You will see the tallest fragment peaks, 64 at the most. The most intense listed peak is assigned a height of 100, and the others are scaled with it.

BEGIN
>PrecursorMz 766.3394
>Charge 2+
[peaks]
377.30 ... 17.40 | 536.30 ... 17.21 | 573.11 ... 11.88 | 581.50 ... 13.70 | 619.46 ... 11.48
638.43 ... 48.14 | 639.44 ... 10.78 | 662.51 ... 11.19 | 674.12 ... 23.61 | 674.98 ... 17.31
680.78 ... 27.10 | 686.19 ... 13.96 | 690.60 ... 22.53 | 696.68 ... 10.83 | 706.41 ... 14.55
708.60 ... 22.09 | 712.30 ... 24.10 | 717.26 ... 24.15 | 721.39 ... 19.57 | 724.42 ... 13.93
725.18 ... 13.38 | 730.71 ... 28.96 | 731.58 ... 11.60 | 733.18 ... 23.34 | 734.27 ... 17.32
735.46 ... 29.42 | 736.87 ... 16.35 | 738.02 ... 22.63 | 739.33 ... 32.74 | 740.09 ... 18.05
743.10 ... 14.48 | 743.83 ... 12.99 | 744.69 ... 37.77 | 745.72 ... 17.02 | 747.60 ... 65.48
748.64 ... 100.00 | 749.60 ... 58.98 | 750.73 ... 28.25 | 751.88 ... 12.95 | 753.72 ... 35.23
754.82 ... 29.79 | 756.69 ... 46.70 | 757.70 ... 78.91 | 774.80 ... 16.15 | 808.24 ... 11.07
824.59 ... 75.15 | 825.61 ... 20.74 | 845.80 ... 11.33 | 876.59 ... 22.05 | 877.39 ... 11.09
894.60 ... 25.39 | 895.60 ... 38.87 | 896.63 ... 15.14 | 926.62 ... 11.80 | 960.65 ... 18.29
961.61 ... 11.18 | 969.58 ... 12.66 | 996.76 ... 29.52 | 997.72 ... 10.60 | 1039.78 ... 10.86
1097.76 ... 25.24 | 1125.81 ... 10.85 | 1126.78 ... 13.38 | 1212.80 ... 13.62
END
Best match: ATFDTTAGEGDYQR
Assignment confidence: confident, 99%
Lower-ranked matches: none
Modified residues: none
Formula: C64H94N18O26
Mass error: +3.6 ppm
Matched intensity: 37%
Cleavages seen: 7 of 13
Species: Selaginella moellendorffii
Peaks accounted for: p-H2O++ 757.70, y7 824.59, b8-H2O 747.60, y5 638.43, y8 895.60, y9 996.76, b9 894.60, y10 1097.76, b7-H2O 690.60, b7 708.60, b9-H2O 876.59, y7 13C 825.61, b5 536.30, y8 13C 896.63, y4 581.50, y11 1212.80, b6-H2O 619.46, y5 13C 639.44, y9 13C 997.72

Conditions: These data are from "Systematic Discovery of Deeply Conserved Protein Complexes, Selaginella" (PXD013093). The sample was obtained from Selaginella moellendorffii. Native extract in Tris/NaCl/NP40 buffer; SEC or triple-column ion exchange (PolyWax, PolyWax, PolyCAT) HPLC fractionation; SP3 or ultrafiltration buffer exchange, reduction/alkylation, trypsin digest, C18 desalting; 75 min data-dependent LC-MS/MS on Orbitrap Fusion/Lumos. Recorded for this sample: run type: fraction series; material: green tissue; extract: native protein extract, size exclusion chromatography; fraction: SEC fraction 26. For digestion, trypsin was used. Spectrometer: Orbitrap Fusion Lumos. The fragment scans are low resolution (about ±0.5 m/z).